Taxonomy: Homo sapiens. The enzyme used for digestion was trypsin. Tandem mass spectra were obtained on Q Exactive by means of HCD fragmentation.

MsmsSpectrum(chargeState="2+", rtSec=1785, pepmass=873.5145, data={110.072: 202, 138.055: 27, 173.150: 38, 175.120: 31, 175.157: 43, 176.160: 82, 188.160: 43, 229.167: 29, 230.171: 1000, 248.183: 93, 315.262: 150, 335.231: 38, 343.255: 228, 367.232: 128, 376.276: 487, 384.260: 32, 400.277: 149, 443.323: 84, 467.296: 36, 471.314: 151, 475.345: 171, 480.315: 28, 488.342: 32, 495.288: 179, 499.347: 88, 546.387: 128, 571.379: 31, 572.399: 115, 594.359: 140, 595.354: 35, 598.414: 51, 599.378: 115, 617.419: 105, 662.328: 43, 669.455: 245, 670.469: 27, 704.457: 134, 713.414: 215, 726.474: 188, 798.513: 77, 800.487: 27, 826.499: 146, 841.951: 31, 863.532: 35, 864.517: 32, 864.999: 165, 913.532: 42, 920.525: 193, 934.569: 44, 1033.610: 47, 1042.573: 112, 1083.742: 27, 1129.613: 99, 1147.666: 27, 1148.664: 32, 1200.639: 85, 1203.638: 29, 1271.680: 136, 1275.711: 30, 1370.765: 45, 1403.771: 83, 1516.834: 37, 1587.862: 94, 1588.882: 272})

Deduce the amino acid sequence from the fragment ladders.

For precursor m/z 873.5145 and charge 2+: neutral mass 1745.014 Da.

We read the y series from the C-terminus, starting from water plus a proton (19.018):
y1 376.276: +357.258 = K(+229.16)
y2 475.345: +99.069 = V
y3 546.387: +71.042 = A
y4 617.419: +71.032 = A
y5 704.457: +87.038 = S
y7 920.525: +216.068 = a gap that fits D + T, or E + S (order open)
y8 1033.610: +113.085 = L/I
y10 1275.711: +242.101 = a gap that fits N + Q (order open)
y? 1403.771: +128.060 = a gap that fits Q, or A + G (order open)
Mass difference, last y ion to MH+: 342.25 = L/I with the terminal +229.16

b-ion ladder, read starting at the N-terminus, from a single proton (1.007):
b1 343.255: +342.248 = L/I with the terminal +229.16
b2 400.277: +57.022 = G
b3 471.314: +71.037 = A
b4 599.378: +128.064 = Q
b5 713.414: +114.036 = N
b6 826.499: +113.085 = L/I
b7 913.532: +87.033 = S
b8 1042.573: +129.041 = E
b9 1129.613: +87.040 = S
b10 1200.639: +71.026 = A
b11 1271.680: +71.041 = A
MH+ minus water minus the last b ion: 456.33 = a gap that fits K(+229.16) + V (order open)

The matching sequence is (tmt)-LGAQNLSESAAVK(tmt), which has a calculated mass of 1745.009 Da. Note that the steps do not separate L from I.

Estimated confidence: almost certain
Marked peaks: 230.171: tag ion, 376.276: y1, 343.255: b1, 713.414: b5, 920.525: y7, 475.345: y2, 864.999: prec-NH3^2+, 471.314: b3, 315.262: a1, 400.277: b2, 826.499: b6, 1271.680: b11, 704.457: y5, 546.387: y3, 599.378: b4, 1042.573: b8, 617.419: y4, 1129.613: b9, 1200.639: b10, 443.323: a3, 1403.771: y12, 1033.610: y8, 913.532: b7, 571.379: a4, 1275.711: y10